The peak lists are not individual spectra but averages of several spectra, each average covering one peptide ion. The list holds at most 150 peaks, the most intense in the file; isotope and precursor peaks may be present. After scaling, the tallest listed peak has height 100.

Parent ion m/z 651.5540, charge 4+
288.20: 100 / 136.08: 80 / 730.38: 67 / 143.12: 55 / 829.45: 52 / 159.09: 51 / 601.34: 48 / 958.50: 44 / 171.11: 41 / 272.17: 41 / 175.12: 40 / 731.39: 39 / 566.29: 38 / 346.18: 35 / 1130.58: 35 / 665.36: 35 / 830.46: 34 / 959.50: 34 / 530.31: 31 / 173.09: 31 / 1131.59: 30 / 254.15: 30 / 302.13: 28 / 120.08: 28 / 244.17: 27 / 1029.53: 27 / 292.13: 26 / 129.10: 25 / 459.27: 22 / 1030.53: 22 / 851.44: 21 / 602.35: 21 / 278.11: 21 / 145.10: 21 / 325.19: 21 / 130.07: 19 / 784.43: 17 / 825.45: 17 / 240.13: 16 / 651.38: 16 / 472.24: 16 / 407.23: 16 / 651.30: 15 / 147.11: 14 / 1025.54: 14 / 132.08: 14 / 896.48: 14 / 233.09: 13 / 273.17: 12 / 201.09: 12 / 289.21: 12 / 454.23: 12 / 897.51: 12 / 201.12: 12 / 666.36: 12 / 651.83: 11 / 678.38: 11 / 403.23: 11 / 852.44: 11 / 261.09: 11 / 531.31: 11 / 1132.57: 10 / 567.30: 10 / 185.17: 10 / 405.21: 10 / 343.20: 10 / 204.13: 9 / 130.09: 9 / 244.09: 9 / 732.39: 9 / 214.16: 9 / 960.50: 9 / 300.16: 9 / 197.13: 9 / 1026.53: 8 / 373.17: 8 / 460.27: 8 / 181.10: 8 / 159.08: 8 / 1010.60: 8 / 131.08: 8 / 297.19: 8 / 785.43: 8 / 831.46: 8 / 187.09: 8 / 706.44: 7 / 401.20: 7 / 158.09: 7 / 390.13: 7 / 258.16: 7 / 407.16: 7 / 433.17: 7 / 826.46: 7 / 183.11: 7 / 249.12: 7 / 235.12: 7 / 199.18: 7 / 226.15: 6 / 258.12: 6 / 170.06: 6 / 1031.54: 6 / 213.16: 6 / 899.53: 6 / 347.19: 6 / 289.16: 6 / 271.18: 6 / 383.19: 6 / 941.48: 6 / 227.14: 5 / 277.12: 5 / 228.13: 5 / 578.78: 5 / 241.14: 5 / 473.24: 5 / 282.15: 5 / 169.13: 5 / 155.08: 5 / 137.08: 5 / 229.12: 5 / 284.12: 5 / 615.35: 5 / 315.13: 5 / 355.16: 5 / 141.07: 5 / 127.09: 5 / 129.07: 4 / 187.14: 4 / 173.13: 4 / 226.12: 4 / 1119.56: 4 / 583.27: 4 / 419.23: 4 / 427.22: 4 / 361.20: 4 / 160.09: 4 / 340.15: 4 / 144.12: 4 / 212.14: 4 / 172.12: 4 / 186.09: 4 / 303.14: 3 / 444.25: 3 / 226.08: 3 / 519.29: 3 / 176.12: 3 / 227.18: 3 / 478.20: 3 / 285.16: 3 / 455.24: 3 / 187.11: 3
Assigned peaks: 131.08 (a2), 136.08 (imm Y), 137.08 (imm Y M+1), 141.07 (b2-H2O), 158.09 (y1-NH3), 159.08 (b2), 159.09 (imm W), 160.09 (imm W M+1), 175.12 (y1), 176.12 (y1 M+1), 240.13 (b3-H2O), 241.14 (b3-H2O M+1), 271.18 (y2-NH3), 285.16 (internal VAN), 288.20 (y2), 289.21 (y2 M+1), 403.23 (y3), 478.20 (internal PHQD), 566.29 (y4), 567.30 (y4 M+1), 665.36 (y5), 666.36 (y5 M+1), 851.44 (y6), 852.44 (y6 M+1)
Suggested sequence: GTVANPHQDKNC[Carbamidomethyl]TDDVWVYDLR (probable)
Modifications: carbamidomethylation on C12
Formula: C111H167N33O38S
Monoisotopic mass: 2602.1870 Da
Matched intensity: 23%
Residues the ladder does not order: G1-T2, V3-V16

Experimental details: The sample is from Escherichia coli. Dissociation method: HCD.